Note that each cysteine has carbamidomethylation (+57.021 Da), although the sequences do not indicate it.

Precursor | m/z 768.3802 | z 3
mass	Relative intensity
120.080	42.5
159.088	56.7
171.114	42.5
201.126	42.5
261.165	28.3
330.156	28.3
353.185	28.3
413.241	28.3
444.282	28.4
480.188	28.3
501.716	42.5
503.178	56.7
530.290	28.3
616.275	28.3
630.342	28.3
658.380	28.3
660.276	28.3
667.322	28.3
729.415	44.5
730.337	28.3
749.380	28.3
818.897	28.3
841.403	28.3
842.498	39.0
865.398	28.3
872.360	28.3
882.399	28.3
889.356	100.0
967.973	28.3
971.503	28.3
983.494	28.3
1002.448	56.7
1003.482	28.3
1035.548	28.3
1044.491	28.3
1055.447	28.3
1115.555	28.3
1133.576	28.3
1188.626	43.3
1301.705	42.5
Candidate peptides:
#1 ICDQVSDAILDACLAVDPLSK, 0.90
Intensity explained: 29%
Backbone bonds with an ion: 8 of 20
Measured neutral mass: 2302.119 Da
Matched peaks:
ion	m/z
y8-NH3^2	413.24
y4	444.28
b5	616.28
y6	658.38
y7	729.42
y8	842.50
b8-NH3	872.36
b8	889.36
b9	1002.45
b10	1115.56

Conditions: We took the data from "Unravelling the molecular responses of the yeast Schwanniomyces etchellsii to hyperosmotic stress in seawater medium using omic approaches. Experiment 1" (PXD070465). Experimental condition: organism: Schwanniomyces etchellsii; strain: CECT 11406; material: yeast cells. Proteins were cut into peptides with trypsin. The measurements were made on TripleTOF 6600+.